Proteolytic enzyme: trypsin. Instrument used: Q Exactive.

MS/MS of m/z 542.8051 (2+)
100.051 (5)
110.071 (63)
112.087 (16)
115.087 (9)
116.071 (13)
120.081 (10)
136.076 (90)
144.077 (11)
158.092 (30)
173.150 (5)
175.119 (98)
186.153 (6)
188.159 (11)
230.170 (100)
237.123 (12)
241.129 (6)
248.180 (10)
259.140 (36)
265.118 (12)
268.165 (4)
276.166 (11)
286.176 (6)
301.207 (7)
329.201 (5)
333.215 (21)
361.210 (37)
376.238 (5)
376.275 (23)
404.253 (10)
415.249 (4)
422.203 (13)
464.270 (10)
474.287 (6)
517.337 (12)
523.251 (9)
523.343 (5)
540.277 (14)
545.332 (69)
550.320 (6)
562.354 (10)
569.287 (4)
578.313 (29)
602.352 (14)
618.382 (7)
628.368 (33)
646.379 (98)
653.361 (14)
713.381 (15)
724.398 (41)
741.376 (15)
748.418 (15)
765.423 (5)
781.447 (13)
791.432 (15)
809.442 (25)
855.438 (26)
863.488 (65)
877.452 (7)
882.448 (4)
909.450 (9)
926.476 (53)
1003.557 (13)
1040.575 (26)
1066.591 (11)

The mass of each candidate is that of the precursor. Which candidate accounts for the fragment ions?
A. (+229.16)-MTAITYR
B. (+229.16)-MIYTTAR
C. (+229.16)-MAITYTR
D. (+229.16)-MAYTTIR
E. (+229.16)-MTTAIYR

Choice C, (+229.16)-MAITYTR. In terms of matched b and y ions, the counts are 4 for A, 4 for B, 9 for C, 4 for D and 3 for E.

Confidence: near certain, 99%
Fragment ions: Imm-R-NH3 112.087, Imm-Y 136.076, y1-NH3 158.092, y1 175.119, whole tag 230.170, int TY-CO 237.123, y2-NH3 259.140, int TY 265.118, int AIT-H2O 268.165, y2 276.166, int AIT 286.176, a1 333.215, b1 361.210, a2 404.253, y3-NH3 422.203, a3 517.337, y4-NH3 523.251, y4 540.277, b3 545.332, a4 618.382, b4-H2O 628.368, b4 646.379, y5 653.361, y6 724.398, a5 781.447, b5-H2O 791.432, b5 809.442